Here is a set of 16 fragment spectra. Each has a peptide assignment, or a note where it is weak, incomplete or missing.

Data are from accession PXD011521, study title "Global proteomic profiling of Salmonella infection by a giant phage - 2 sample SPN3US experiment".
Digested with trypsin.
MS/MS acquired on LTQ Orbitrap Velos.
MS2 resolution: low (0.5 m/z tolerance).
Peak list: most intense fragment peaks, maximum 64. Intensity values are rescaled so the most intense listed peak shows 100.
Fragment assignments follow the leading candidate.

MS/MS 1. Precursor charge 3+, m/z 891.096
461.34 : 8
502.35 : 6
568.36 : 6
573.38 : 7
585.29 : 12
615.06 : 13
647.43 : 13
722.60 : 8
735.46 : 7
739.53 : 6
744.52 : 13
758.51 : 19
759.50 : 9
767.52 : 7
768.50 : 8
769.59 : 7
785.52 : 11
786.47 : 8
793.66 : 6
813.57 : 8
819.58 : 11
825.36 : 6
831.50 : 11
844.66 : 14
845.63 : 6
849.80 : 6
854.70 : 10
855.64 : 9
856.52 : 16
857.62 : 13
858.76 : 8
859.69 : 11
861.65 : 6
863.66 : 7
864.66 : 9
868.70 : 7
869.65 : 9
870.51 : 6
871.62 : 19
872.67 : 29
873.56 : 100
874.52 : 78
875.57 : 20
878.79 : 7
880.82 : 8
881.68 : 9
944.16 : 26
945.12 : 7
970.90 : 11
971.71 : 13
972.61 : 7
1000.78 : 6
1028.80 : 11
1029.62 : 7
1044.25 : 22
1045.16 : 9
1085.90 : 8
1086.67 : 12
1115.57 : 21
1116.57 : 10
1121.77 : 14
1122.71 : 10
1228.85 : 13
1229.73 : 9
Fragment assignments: 758.51 -> y6, 871.62 -> y7, 1115.57 -> y9, 1228.85 -> y10, 615.06 -> y10++, 844.66 -> y15++, 944.16 -> y17++, 1044.25 -> y19++, 585.29 -> b6, 785.52 -> b8, 856.52 -> b9, 722.60 -> b15++, 568.36 -> b6-NH3, 767.52 -> b8-H2O, 768.50 -> b8-NH3, 759.50 -> y6 iso1, 1116.57 -> y9 iso1, 1229.73 -> y10 iso1
Peptide: NANDGISIAQTTEGALS[Formyl]EINNNLQR, probability 40%; alternatively anything else, probability 60%

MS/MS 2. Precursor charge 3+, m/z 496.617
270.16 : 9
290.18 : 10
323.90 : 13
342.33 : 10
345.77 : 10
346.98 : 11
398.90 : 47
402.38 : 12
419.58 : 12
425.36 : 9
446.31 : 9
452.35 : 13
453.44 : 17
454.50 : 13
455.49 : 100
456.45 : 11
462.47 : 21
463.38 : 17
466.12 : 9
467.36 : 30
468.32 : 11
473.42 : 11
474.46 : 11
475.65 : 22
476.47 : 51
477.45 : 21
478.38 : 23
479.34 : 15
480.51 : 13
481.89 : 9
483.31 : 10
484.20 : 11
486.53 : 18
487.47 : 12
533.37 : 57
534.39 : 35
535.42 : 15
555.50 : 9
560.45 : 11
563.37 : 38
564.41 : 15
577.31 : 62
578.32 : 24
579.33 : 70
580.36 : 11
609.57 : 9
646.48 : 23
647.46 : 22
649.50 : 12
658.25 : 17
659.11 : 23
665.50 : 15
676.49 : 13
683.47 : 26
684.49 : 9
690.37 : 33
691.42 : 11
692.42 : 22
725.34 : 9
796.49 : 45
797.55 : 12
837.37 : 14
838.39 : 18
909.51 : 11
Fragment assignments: 466.12 -> y4, 579.33 -> y5, 692.42 -> y6, 467.36 -> y9++, 270.16 -> b3, 555.50 -> b6, 683.47 -> b8, 342.33 -> b8++, 796.49 -> b9, 398.90 -> b9++, 909.51 -> b10, 455.49 -> b10++, 580.36 -> y5 iso1, 684.49 -> b8 iso1, 797.55 -> b9 iso1
Peptide: VAVATIGAILP[Oxidation]GDFK, probability 70%; alternatively anything else, probability 30%

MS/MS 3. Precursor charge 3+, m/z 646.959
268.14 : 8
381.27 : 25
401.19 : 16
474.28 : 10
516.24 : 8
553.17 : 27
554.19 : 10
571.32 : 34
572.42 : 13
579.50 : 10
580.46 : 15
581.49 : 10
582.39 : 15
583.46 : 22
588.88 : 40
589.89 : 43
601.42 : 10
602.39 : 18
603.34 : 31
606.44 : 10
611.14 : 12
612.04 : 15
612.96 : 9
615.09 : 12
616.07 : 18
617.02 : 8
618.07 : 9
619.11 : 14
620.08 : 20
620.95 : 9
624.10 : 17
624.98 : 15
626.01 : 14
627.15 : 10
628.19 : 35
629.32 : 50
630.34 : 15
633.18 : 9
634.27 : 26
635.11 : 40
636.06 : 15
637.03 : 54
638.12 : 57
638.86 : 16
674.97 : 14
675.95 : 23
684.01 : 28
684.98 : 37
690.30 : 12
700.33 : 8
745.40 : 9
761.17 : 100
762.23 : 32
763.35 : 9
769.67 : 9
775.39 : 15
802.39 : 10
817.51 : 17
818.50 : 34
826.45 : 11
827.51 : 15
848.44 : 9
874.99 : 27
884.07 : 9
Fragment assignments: 761.17 -> y7, 848.44 -> y8, 684.98 -> y12++, 827.51 -> y15++, 884.07 -> y16++, 401.19 -> b4, 571.32 -> b6, 700.33 -> b7, 589.89 -> b11++, 638.12 -> b12++, 629.32 -> b12-H2O++, 268.14 -> b3-H2O or y5++, 572.42 -> b6 iso1, 762.23 -> y7 iso1
Peptide: ATIDGLENM[Dioxidation]NSPEM[Oxidation]VAAK, probability 30%; alternatively ATIDGLENM[Dioxidation]NSP[Oxidation]EMVAAK, probability 10%; alternatively anything else, probability 60%

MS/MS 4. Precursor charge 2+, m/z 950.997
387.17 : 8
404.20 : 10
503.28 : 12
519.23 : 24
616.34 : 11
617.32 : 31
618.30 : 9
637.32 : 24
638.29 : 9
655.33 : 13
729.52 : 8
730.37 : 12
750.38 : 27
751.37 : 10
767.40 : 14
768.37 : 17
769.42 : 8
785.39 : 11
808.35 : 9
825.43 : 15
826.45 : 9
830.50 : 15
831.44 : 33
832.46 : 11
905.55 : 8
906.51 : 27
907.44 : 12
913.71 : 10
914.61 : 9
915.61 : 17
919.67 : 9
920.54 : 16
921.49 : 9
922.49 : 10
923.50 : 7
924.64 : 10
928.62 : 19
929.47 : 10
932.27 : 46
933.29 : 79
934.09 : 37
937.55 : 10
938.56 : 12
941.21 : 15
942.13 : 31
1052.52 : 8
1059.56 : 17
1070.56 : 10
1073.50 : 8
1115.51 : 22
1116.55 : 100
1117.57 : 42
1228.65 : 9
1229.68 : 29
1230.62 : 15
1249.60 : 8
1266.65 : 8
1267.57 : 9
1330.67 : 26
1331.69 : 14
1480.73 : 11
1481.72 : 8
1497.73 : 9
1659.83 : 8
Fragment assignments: 404.20 -> y3, 503.28 -> y4, 617.32 -> y5, 730.37 -> y6, 831.44 -> y7, 1059.56 -> y9, 1116.55 -> y10, 1229.68 -> y11, 1330.67 -> y12, 1659.83 -> y15, 830.50 -> y15++, 785.39 -> b7, 1070.56 -> b10, 1497.73 -> b14, 387.17 -> y3-NH3, 655.33 -> b6-NH3, 767.40 -> b7-H2O, 768.37 -> b7-NH3, 825.43 -> b8-NH3, 937.55 -> b9-H2O, 938.56 -> b9-NH3, 1052.52 -> b10-H2O, 1266.65 -> b12-H2O, 1267.57 -> b12-NH3, 1480.73 -> b14-NH3, 942.13 -> prec-H2O++, 618.30 -> y5 iso1, 769.42 -> b7-NH3 iso1, 826.45 -> b8-NH3 iso1, 832.46 -> y7 iso1, 1117.57 -> y10 iso1, 1230.62 -> y11 iso1, 1331.69 -> y12 iso1, 1481.72 -> b14-NH3 iso1
Peptide: QINSQTLGLDTLNVQQ[Deamidated]K, probability 60%; alternatively QINSQTLGLDTLNVQ[Deamidated]QK, probability 35%

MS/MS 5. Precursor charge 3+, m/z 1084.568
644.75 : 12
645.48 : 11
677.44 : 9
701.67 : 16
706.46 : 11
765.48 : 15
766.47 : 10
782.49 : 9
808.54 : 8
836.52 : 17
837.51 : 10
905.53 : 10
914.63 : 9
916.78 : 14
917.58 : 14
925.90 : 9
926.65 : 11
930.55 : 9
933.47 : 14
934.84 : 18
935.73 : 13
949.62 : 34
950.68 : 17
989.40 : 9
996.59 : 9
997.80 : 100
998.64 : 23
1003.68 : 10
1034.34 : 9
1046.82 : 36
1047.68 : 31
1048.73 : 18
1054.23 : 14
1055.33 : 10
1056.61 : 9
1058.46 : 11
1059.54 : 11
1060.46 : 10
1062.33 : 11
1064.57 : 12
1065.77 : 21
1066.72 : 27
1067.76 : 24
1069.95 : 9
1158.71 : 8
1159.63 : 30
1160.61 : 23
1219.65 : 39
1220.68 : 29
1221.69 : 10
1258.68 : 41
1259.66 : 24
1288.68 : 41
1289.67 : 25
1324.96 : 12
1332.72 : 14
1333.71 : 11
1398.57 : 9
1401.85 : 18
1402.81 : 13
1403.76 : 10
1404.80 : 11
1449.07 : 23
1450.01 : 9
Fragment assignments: 677.44 -> y6, 905.53 -> y8, 1288.68 -> y12, 1401.85 -> y13, 997.80 -> y19++, 1046.82 -> y20++, 1324.96 -> y25++, 1398.57 -> y26++, 1449.07 -> y27++, 933.47 -> b8, 1159.63 -> b10, 1258.68 -> b11, 782.49 -> b14++, 1160.61 -> b10 iso1, 1259.66 -> b11 iso1, 1289.67 -> y12 iso1, 1402.81 -> y13 iso1
Peptide: [Acetyl]-EALTFDDVLLVPAHSTVLPNTADLSTQLTK, probability 35%; alternatively anything else, probability 65%

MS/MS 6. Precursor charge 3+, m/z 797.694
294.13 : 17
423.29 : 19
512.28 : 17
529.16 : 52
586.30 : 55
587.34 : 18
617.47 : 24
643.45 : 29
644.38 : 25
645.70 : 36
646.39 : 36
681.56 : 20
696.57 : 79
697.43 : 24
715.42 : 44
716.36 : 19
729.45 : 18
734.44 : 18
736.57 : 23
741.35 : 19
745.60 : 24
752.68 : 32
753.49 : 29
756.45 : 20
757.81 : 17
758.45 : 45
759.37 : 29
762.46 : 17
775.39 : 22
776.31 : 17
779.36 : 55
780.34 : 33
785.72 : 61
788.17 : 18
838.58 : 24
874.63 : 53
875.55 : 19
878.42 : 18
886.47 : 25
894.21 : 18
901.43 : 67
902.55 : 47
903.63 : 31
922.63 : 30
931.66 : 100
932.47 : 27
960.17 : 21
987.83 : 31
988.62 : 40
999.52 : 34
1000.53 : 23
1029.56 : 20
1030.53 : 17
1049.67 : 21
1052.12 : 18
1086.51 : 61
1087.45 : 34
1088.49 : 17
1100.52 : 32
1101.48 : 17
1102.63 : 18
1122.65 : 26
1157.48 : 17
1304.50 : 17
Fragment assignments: 294.13 -> y2, 423.29 -> y3, 586.30 -> y4, 715.42 -> y5, 901.43 -> y6, 1029.56 -> y7, 1086.51 -> y8, 617.47 -> y9++, 645.70 -> y10++, 696.57 -> y11++, 752.68 -> y12++, 874.63 -> y14++, 931.66 -> y15++, 987.83 -> y16++, 1052.12 -> y17++, 1102.63 -> y18++, 529.16 -> b5, 643.45 -> b6, 758.45 -> b7, 886.47 -> b8, 999.52 -> b9, 1100.52 -> b10, 1157.48 -> b11, 1304.50 -> b12, 681.56 -> b13++, 745.60 -> b14++, 838.58 -> b15++, 1122.65 -> b19++, 512.28 -> b5-NH3, 741.35 -> b7-NH3, 736.57 -> b14-H2O++, 587.34 -> y4 iso1, 716.36 -> y5 iso1, 902.55 -> y6 iso1, 1000.53 -> b9 iso1, 1087.45 -> y8 iso1, 1101.48 -> b10 iso1
Peptide: GETQINDQLTGFGQWEYEFK selected as M+1, probability 85%; alternatively anything else, probability 15%
Bond coverage: 18 of 19

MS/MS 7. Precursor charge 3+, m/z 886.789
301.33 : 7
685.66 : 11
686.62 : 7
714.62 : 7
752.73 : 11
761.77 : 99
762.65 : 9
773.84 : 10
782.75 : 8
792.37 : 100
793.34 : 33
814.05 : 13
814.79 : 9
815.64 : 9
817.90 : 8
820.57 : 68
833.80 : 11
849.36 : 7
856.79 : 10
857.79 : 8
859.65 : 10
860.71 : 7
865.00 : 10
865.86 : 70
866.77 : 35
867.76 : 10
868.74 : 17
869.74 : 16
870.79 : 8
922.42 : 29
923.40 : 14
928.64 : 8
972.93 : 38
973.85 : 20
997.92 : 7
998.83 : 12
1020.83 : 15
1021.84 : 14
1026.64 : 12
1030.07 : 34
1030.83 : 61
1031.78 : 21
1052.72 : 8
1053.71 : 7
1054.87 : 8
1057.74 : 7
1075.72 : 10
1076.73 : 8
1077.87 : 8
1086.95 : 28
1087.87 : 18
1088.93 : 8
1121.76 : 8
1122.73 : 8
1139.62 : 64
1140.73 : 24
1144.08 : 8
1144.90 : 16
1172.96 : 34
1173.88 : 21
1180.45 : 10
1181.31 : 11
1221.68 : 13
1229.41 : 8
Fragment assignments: 685.66 -> y7, 998.83 -> y10, 792.37 -> y15++, 865.86 -> y16++, 922.42 -> y17++, 972.93 -> y18++, 1030.83 -> y19++, 1086.95 -> y20++, 1144.90 -> y21++, 1172.96 -> y22++, 782.75 -> y22+++, 820.57 -> y23+++, 849.36 -> y24+++, 714.62 -> b7, 928.64 -> b9, 1075.72 -> b10, 1076.73 -> b10 iso1
Peptide: LSLGDLDTLM[Oxidation]PQ[Deamidated]DMINAKPISAAVK, probability 45%; alternatively LSLGDLDTLM[Oxidation]PQDMIN[Deamidated]AKPISAAVK, probability 25%; alternatively anything else, probability 30%

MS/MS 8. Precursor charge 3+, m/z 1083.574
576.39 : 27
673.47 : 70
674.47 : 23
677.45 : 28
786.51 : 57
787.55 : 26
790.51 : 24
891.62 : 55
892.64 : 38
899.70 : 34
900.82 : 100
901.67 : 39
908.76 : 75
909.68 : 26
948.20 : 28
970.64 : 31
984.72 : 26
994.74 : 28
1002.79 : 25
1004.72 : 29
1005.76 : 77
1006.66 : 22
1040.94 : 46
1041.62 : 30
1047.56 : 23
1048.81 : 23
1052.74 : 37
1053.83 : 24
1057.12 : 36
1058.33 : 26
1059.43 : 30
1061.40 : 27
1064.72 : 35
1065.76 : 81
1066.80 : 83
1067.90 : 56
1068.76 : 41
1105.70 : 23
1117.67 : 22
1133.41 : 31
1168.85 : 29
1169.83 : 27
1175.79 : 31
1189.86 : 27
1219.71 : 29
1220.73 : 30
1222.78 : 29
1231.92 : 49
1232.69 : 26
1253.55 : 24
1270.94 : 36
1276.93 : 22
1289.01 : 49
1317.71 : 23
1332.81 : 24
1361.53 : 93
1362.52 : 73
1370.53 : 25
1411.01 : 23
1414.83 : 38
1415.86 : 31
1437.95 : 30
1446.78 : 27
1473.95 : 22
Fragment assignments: 673.47 -> y6, 786.51 -> y7, 899.70 -> y8, 970.64 -> y9, 1117.67 -> y10, 1473.95 -> y13, 948.20 -> y17++, 1005.76 -> y18++, 1040.94 -> y19++, 1133.41 -> y21++, 1189.86 -> y22++, 984.72 -> b9, 1168.85 -> b11, 1066.80 -> b20++, 1175.79 -> b22++, 1289.01 -> b24++, 1437.95 -> b27++, 1222.78 -> b12-NH3, 674.47 -> y6 iso1, 787.55 -> y7 iso1
Peptide: SLNLVSEQLLAAN[Deamidated]GLNHQDLFAILGQLAER, probability 85%; alternatively SLNLVSEQLLAANGLN[Deamidated]HQDLFAILGQLAER, probability 5%
Bond coverage: 12 of 29

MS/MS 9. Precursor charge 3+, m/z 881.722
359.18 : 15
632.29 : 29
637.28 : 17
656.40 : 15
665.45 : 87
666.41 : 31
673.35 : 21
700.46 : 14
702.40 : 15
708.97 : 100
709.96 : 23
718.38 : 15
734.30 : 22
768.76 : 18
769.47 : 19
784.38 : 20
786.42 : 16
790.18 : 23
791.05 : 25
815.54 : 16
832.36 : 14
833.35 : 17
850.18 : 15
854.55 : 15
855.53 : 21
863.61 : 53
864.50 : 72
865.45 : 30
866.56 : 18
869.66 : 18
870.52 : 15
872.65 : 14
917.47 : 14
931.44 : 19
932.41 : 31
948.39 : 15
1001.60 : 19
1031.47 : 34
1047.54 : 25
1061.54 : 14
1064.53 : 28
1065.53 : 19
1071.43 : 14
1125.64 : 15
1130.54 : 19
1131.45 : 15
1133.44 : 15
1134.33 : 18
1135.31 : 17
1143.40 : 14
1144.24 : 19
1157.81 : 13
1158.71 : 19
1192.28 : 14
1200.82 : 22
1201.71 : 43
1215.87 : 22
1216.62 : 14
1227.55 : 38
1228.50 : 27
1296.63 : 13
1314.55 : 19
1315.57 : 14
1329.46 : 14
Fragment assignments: 637.28 -> y5, 784.38 -> y6, 931.44 -> y7, 1329.46 -> y11, 665.45 -> y11++, 708.97 -> y12++, 863.61 -> y14++, 1130.54 -> y19++, 917.47 -> b9, 1064.53 -> b10, 1227.55 -> b11, 1314.55 -> b12, 1061.54 -> b19++, 786.42 -> b8-H2O, 1047.54 -> b10-NH3, 1296.63 -> b12-H2O, 1065.53 -> b10 iso1, 1228.50 -> b11 iso1, 1315.57 -> b12 iso1
Peptide: VGNLFSADLFYSPDGEM[Oxidation]FDVM[Oxidation]EK, probability 35%; alternatively anything else, probability 65%

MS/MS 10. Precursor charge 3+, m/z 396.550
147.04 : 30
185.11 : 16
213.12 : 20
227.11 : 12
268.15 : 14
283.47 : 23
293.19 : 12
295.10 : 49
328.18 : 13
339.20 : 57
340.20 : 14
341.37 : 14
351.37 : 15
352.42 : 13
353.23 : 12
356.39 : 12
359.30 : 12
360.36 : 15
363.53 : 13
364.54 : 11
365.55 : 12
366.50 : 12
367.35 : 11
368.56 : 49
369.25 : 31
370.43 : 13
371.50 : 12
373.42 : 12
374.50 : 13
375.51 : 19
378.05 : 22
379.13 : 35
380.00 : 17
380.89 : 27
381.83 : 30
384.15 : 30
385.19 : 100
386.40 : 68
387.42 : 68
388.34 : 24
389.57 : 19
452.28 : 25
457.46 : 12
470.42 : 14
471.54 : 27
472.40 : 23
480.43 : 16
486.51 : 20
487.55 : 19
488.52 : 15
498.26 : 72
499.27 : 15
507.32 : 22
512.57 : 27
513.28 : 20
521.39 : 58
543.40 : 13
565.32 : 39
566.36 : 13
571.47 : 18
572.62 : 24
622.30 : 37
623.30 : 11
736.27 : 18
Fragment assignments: 147.04 -> y1, 507.32 -> y4, 622.30 -> y5, 736.27 -> y6, 368.56 -> y6++, 268.15 -> b3, 339.20 -> b4, 452.28 -> b5, 341.37 -> b7++, 521.39 -> b10++, 623.30 -> y5 iso1
Peptide: [Delta:H(2)C(2)]-AGIALNDNFVK, probability 35%; alternatively anything else, probability 65%

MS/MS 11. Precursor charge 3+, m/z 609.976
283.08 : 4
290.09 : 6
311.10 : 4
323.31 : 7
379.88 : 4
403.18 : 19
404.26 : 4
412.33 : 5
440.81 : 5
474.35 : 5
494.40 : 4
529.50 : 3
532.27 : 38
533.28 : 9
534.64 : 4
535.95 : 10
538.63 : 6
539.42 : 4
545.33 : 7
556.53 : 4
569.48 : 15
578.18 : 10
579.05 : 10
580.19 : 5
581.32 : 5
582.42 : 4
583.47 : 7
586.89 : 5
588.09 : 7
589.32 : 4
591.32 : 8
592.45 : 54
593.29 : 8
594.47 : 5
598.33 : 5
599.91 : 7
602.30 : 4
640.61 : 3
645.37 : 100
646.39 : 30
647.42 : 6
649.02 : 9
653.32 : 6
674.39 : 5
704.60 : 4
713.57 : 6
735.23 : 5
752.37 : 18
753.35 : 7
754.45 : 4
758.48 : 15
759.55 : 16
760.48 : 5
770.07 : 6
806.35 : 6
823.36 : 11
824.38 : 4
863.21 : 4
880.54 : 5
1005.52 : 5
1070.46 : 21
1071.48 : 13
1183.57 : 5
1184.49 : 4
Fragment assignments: 290.09 -> y2, 403.18 -> y3, 532.27 -> y4, 645.37 -> y5, 758.48 -> y6, 1005.52 -> y8, 759.55 -> y13++, 311.10 -> b2, 653.32 -> b5, 752.37 -> b6, 823.36 -> b7, 412.33 -> b7++, 880.54 -> b8, 440.81 -> b8++, 1070.46 -> b9, 535.95 -> b9++, 1183.57 -> b10, 592.45 -> b10++, 649.02 -> b11++, 806.35 -> b7-NH3, 283.08 -> a2, 404.26 -> y3 iso1, 533.28 -> y4 iso1, 646.39 -> y5 iso1, 753.35 -> b6 iso1, 824.38 -> b7 iso1, 1071.48 -> b9 iso1, 1184.49 -> b10 iso1
Peptide: YFLDNVAGW[Trp->Kynurenin]ILELDR, probability 90%
Bond coverage: 10 of 14

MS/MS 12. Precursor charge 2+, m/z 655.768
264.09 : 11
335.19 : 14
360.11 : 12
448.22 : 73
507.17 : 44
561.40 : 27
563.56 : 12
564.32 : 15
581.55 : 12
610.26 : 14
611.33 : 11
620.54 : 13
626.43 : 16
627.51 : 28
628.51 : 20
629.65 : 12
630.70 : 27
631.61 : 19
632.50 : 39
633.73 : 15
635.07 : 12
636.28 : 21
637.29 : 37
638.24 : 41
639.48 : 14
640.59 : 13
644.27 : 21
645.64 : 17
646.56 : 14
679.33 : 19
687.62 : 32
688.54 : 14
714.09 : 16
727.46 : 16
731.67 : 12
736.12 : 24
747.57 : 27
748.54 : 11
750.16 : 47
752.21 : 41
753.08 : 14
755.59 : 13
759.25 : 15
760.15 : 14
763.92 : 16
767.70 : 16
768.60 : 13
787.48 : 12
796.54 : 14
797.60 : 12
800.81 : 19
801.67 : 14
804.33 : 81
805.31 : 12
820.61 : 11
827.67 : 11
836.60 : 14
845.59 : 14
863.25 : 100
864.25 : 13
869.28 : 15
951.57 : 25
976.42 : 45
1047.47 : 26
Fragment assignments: 264.09 -> y2, 335.19 -> y3, 448.22 -> y4, 561.40 -> y5, 632.50 -> y6, 747.57 -> y7, 804.33 -> y8, 951.57 -> y9, 360.11 -> b3, 507.17 -> b4, 564.32 -> b5, 679.33 -> b6, 750.16 -> b7, 863.25 -> b8, 976.42 -> b9, 1047.47 -> b10, 748.54 -> y7 iso1, 805.31 -> y8 iso1, 864.25 -> b8 iso1
Peptide: C[Pyro-carbamidomethyl]SEFGDAIIANM, probability 70%; alternatively anything else, probability 30%

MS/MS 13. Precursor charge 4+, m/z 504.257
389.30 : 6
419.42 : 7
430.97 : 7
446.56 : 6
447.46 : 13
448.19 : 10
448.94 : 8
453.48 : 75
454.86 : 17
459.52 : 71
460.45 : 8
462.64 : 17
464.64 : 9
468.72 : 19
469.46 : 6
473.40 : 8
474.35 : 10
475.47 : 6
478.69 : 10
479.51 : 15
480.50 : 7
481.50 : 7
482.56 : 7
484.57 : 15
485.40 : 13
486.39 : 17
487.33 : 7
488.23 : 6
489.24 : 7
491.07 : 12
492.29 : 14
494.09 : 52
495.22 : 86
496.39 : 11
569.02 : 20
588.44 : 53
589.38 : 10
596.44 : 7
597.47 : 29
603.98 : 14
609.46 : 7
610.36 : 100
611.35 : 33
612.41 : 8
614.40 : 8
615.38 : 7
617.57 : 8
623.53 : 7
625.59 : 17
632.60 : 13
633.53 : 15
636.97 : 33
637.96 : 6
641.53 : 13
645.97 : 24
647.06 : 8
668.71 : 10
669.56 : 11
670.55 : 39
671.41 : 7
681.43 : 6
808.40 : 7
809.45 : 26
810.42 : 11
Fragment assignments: none made
Peptide: not identified

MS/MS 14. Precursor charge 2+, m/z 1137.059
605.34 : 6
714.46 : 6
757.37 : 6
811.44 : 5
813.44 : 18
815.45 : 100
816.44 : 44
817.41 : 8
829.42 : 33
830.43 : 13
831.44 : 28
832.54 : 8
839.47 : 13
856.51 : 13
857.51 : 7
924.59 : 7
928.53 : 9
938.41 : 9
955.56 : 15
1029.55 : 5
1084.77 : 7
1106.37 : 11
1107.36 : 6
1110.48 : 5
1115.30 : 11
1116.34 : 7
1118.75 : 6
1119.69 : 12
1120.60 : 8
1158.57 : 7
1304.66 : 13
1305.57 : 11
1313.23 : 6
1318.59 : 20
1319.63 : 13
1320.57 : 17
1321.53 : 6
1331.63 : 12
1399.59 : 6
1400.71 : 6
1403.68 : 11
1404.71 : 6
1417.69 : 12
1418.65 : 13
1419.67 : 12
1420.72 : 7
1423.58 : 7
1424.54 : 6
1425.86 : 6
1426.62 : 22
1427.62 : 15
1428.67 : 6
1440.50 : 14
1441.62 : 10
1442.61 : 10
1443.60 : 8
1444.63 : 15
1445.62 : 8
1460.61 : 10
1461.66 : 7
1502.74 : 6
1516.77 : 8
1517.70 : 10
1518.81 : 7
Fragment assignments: 829.42 -> y7, 1158.57 -> y10, 1318.59 -> y11, 1417.69 -> y12, 1516.77 -> y13, 757.37 -> b7, 856.51 -> b8, 955.56 -> b9, 1331.63 -> b12, 1444.63 -> b13, 811.44 -> y7-H2O, 924.59 -> y8-H2O, 1399.59 -> y12-H2O, 1400.71 -> y12-NH3, 839.47 -> b8-NH3, 938.41 -> b9-NH3, 1426.62 -> b13-H2O, 830.43 -> y7 iso1, 857.51 -> b8 iso1, 1319.63 -> y11 iso1, 1418.65 -> y12 iso1, 1445.62 -> b13 iso1
Peptide: NSVIDEVVVC[Carbamidomethyl]DTIPLS[Formyl]DEIK, probability 35%; alternatively anything else, probability 65%

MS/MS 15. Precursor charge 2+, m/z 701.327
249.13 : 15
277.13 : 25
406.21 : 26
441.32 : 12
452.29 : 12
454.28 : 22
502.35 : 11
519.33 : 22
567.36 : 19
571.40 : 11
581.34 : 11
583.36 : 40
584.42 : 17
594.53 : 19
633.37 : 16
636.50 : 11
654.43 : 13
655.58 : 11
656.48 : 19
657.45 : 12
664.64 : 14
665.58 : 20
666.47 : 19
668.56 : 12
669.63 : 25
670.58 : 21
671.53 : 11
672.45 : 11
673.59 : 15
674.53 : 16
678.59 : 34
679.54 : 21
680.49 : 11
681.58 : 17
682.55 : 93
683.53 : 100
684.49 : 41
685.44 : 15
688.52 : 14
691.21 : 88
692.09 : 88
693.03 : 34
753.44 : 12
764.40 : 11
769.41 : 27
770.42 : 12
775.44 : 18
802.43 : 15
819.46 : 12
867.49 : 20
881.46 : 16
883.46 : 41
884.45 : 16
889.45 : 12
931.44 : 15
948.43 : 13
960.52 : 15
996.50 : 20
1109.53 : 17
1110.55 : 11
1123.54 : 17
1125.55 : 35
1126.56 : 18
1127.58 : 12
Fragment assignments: 581.34 -> y4, 682.55 -> y5, 769.41 -> y6, 883.46 -> y7, 996.50 -> y8, 1125.55 -> y9, 277.13 -> b2, 406.21 -> b3, 519.33 -> b4, 633.37 -> b5, 1109.53 -> b9-H2O, 249.13 -> a2, 770.42 -> y6 iso1, 884.45 -> y7 iso1, 1126.56 -> y9 iso1
Peptide: FEELNSTE[Methyl]YQK, probability 70%; alternatively anything else, probability 30%

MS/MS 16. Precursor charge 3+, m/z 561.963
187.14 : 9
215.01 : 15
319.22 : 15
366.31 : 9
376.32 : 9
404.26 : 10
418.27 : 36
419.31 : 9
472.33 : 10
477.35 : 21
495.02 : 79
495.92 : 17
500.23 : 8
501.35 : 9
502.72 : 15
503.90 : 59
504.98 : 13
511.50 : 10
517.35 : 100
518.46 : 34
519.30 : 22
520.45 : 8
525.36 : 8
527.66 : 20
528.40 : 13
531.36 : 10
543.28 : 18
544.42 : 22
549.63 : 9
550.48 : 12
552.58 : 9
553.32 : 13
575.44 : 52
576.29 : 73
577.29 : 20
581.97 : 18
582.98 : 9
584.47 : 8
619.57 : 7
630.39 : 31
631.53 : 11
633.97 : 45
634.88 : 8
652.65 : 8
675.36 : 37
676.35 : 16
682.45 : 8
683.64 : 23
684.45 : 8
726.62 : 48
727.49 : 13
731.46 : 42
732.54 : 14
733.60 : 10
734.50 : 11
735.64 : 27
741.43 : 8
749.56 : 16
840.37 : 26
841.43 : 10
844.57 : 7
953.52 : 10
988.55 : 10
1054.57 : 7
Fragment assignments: 319.22 -> y3, 418.27 -> y4, 517.35 -> y5, 630.39 -> y6, 731.46 -> y7, 366.31 -> y7++, 844.57 -> y8, 472.33 -> y9++, 735.64 -> y13++, 525.36 -> b4, 840.37 -> b7, 953.52 -> b8, 477.35 -> b8++, 1054.57 -> b9, 584.47 -> b10++, 633.97 -> b11++, 683.64 -> b12++, 500.23 -> y5-NH3, 575.44 -> b10-H2O++, 187.14 -> a2 or y2-NH3, 419.31 -> y4 iso1, 518.46 -> y5 iso1, 631.53 -> y6 iso1, 732.54 -> y7 iso1, 841.43 -> b7 iso1
Peptide: AE[Methyl]FYSEVLTLVVDGK, probability 60%; alternatively AE[Methyl]FYSEVLTIVVDGK, probability 25%; alternatively anything else, probability 15%